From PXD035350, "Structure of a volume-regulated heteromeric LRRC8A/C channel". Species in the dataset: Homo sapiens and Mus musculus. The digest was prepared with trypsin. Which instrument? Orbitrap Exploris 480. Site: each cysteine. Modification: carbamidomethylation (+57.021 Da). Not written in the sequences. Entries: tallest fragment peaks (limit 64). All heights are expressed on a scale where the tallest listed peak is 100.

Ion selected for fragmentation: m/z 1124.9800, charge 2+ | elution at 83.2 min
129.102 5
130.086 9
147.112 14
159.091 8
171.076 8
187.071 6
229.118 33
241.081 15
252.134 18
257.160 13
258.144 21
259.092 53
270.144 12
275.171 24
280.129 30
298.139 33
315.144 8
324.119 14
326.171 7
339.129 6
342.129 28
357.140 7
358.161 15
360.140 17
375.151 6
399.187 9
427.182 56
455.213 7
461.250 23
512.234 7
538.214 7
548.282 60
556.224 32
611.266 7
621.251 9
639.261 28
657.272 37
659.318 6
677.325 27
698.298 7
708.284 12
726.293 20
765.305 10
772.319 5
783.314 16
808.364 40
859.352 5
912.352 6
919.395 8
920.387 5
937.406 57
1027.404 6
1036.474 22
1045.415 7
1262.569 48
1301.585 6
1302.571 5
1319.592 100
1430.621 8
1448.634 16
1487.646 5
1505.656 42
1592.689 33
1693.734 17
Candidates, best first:
  [Gln->pyro-Glu]-QSVEETSGEGPEVEMESWQK [99%]
PTMs: cyclisation to pyroglutamate on the N-terminus
Molecular formula: C94H141N23O39S
Precursor mass error: -1.0 ppm
Backbone bonds with an ion: 16 of 19
Protein match: Centrosomal protein of 85 kDa (CEP85, Q6P2H3)
Position in protein: 555-574
Order not fixed by the main ion series: Q1-V3, P11-E12
Peaks accounted for:
y11 1319.592
y4 548.282
y7 937.406
b4 427.182
int(EE) 259.092
y10 1262.569
y13 1505.656
y6 808.364
b6 657.272
int(VE) 229.118
b3 298.139
y14 1592.689
b5 556.224
b3-18 280.129
int(EET-18) 342.129
b6-18 639.261
y5 677.325
y2 275.171
y3 461.250
y8 1036.474
y2-17 258.144
b7-18 726.293
int(EET) 360.140
y15 1693.734
b8-18 783.314
y12 1448.634
int(VEE) 358.161
int(EE-18) 241.081
y1 147.112
y2-18 257.160
a3 270.144
a4 399.187
y1-17 130.086
y7-18 919.395
immonium W 159.091
y12-18 1430.621
int(WQ) 315.144
a2 171.076
int(PEVE) 455.213
int(PEV) 326.171
b5-18 538.214
y11-18 1301.585
int(GE) 187.071
int(ETSG) 375.151
b9-18 912.352
y5-18 659.318
y1-18 129.102
y7-17 920.387
y11-17 1302.571
y13-18 1487.646